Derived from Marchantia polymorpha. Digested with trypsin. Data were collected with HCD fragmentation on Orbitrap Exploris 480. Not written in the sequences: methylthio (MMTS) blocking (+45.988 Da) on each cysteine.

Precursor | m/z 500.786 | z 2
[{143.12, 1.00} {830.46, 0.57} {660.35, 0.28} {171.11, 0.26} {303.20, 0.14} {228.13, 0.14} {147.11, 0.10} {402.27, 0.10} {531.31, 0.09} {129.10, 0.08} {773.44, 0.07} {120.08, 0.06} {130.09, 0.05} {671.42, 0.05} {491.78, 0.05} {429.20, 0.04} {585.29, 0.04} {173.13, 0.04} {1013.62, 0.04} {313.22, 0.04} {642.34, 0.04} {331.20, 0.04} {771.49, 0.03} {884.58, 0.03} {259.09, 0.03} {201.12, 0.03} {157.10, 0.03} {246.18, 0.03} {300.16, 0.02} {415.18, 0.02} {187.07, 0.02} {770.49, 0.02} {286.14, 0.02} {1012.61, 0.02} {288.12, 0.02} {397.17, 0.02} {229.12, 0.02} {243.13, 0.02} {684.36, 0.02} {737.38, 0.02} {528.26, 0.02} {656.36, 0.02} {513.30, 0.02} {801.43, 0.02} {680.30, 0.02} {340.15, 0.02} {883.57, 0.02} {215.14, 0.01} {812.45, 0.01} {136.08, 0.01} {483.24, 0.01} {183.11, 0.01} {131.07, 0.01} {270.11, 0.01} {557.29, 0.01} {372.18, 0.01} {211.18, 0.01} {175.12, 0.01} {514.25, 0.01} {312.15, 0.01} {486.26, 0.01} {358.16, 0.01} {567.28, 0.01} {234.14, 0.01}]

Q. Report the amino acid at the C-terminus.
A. Lysine, symbol K.

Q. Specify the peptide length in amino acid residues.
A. Length: 10 residues.

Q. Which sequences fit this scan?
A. GLGLEEVGVK
Certainty: 0.99
Lower-ranked matches: none close

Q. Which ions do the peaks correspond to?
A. 129.10 y1-H2O | 130.09 y1-NH3 | 143.12 a2 | 147.11 y1 | 171.11 b2 | 201.12 internal EV-CO | 215.14 internal LE-CO | 228.13 b3 | 229.12 internal EV | 243.13 internal LE | 246.18 y2 | 259.09 internal EE | 300.16 internal GLE | 303.20 y3 | 340.15 internal EEV-H2O | 358.16 internal EEV | 372.18 internal LEE | 402.27 y4 | 415.18 internal EEVG | 429.20 internal GLEE | 491.78 precursor-H2O++ | 513.30 y5-H2O | 531.31 y5 | 642.34 y6-H2O | 660.35 y6 | 737.38 b8-H2O | 773.44 y7 | 812.45 y8-H2O | 830.46 y8
Another precursor seems to contribute: VGETVELVGLRPTK, charge 3, m/z 499.96; its peaks: 157.10 b2 | 286.14 b3 | 486.26 b5 | 671.42 y6 | 770.49 y7 | 883.57 y8 | 1012.61 y9